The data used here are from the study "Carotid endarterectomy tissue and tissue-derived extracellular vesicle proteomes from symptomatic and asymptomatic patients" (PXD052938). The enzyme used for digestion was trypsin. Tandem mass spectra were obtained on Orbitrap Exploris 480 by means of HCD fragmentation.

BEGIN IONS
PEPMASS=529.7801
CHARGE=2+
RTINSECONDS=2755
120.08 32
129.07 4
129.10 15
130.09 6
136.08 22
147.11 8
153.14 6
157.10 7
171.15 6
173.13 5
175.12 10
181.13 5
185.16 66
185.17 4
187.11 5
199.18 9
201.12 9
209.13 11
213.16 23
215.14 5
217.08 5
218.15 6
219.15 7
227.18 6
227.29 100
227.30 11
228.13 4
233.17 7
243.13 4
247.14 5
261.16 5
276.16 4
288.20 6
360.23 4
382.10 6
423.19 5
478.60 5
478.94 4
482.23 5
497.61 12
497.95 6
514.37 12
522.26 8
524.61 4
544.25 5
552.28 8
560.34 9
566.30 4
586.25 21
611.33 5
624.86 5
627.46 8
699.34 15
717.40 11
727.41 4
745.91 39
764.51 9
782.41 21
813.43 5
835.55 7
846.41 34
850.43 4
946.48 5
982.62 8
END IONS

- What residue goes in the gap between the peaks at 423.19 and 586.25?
  Subtraction gives 163.06, which matches the residue mass of tyrosine (Y) (163.06).

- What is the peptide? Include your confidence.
  LVFLYM[+15.9949]EK
Confidence: 90%

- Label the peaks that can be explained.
  147.11 y1 +K, 276.16 y2 +E, 423.19 y3 +M[+15.9949], 586.25 y4 +Y, 699.34 y5 +L, 846.41 y6 +F, 213.16 b2 +LV, 360.23 b3 +F, 129.10 y1-18, 130.09 y1-17, 522.26 y4-64, 782.41 y6-64, 185.16 a2, 120.08 immonium F, 136.08 immonium Y